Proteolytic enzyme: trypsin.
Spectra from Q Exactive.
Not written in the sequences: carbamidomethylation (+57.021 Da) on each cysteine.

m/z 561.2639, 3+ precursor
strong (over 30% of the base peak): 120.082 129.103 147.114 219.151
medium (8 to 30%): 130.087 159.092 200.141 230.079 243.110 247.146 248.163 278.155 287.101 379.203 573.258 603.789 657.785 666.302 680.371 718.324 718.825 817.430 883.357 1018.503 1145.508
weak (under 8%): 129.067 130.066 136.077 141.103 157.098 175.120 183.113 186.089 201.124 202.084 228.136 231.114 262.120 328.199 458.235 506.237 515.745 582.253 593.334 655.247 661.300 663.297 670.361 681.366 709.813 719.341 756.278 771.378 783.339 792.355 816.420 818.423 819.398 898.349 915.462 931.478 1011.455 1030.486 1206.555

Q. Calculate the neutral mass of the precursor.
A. M = (m/z − 1.00728) × 3 = 1680.770 Da.

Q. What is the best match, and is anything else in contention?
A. VFNN[Deamidated]GMSNHSTITMK
Confidence: 0.98

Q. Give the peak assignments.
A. 120.082: F immonium, 129.103: y1-H2O, 130.087: y1-NH3, 147.114: y1, 202.084: SN internal, 219.151: a2, 230.079: NN[Deamidated] internal, 247.146: b2, 262.120: FN internal, 278.155: y2, 287.101: NN[Deamidated]G internal, 379.203: y3, 593.334: y5, 603.789: y11(2+), 661.300: y12(2+), 680.371: y6, 709.813: y13-NH3(2+), 718.324: y13(2+), 718.825: y13(2+) isotope, 783.339: y14-NH3(2+), 817.430: y7, 931.478: y8, 1018.503: y9, 1206.555: y11